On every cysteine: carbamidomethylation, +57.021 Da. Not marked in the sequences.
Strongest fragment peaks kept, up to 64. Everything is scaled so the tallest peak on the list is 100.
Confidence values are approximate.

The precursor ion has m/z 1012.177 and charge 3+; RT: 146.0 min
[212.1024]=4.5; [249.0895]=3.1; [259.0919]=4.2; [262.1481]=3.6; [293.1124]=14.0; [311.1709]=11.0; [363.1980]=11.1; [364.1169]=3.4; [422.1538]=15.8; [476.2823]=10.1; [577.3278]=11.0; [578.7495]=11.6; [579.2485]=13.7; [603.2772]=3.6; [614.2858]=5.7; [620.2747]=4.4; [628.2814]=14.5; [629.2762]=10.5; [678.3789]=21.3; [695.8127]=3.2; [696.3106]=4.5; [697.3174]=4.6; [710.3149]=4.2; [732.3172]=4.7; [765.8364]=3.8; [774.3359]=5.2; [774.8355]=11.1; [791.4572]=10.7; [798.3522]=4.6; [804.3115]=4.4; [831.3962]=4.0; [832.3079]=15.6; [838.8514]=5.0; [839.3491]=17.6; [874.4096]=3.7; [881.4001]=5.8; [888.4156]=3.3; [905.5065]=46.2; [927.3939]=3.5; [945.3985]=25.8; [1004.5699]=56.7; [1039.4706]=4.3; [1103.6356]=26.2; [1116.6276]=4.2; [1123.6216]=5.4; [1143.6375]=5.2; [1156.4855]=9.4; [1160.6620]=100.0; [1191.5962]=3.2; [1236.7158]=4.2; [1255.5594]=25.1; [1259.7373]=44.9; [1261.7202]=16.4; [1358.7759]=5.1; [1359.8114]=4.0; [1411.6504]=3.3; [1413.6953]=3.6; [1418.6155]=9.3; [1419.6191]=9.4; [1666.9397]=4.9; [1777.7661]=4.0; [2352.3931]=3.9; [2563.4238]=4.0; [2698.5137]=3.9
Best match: M[+15.9949]TDTETHIPNVYEEVVGVVNITTLTSR
P(correct): 0.99
Molecular formula: C130H212N34O47S | Calculated monoisotopic mass: 3033.4965 Da | Intensity explained: 79% | Bond coverage: 20 of 26 | Observed mass: 3033.509 Da | Order taken from the database: M1-T2, T4-H7, P9-N10, S26-R27
Peak identities: 212.10 is int. PN; 249.09 is b2; 259.09 is int. EE; 262.15 is y2; 293.11 is int. YE; 311.17 is int. PNV; 363.20 is y3; 364.12 is b3; 422.15 is int. YEE; 476.28 is y4; 577.33 is y5; 578.75 is b10++; 579.25 is b10++ isotope; 603.28 is int. PNVYE; 628.28 is b11++; 678.38 is y6; 732.32 is int. PNVYEE; 774.34 is b13++; 791.46 is y7; 804.31 is a7; 832.31 is b7; 838.85 is b14++; 881.40 is b8-CH4SO; 905.51 is y8; 927.39 is b8-H2O; 945.40 is b8; 1004.57 is y9; 1103.64 is y10; 1143.64 is y11-NH3; 1156.49 is b10; 1160.66 is y11; 1255.56 is b11; 1259.74 is y12; 1358.78 is y13; 1418.62 is b12; 1419.62 is b12 isotope

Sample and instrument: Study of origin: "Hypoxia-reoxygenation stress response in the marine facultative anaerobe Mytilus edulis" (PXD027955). Taxon: Mytilus edulis. Sample conditions: material: digestive gland mitochondria; extract: phosphoprotein enrichment; treatment: normoxic control. The digest was prepared with trypsin. The instrument used was Q Exactive.